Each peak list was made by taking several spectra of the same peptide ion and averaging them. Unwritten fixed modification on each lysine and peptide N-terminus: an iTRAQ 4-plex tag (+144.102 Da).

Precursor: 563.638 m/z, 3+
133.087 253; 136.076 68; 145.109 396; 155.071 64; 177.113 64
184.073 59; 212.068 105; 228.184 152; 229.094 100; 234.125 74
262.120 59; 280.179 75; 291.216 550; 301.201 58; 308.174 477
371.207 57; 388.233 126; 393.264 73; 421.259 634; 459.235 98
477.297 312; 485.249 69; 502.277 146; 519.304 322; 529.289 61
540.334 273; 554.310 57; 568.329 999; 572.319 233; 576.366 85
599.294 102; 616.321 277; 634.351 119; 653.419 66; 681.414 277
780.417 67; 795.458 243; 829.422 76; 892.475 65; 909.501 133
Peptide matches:
- YIFLNNFNNNK: 0.99
Theoretical neutral mass: 1687.8926 Da | Order not shown by the fragments: F7-N8
Peaks accounted for: immonium Y 136.076 | tag ion 145.109 | NN internal 229.094 | NF-CO internal 234.125 | NF internal 262.120 | a1 280.179 | y1 291.216 | b1 308.174 | y2-NH3 388.233 | a2 393.264 | b2 421.259 | y3-NH3 502.277 | y3 519.304 | a3 540.334 | b3 568.329 | y4-NH3 616.321 | a4 653.419 | b4 681.414 | y5 780.417 | b5 795.458 | b6-NH3 892.475 | b6 909.501

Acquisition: The sample was taken from Plasmodium falciparum. Fragmented using HCD.